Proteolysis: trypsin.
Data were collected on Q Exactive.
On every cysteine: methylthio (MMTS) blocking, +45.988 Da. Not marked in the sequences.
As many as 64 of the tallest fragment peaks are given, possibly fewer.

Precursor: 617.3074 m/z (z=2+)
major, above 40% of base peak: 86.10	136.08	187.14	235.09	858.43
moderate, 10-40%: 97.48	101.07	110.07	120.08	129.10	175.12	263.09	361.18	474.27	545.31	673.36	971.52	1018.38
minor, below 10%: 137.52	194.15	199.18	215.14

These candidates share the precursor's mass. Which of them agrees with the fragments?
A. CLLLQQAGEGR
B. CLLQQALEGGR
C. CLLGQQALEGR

C (CLLGQQALEGR). Count the b and y ions that match: 5 for A, 4 for B and 8 for C.

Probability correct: 99%
Ions assigned:
m/z 86.10: L/I immonium
m/z 235.09: a2
m/z 858.43: y8
m/z 263.09: b2
m/z 971.52: y9
m/z 673.36: y6
m/z 545.31: y5
m/z 175.12: y1
m/z 101.07: Q immonium
m/z 361.18: y3
m/z 474.27: y4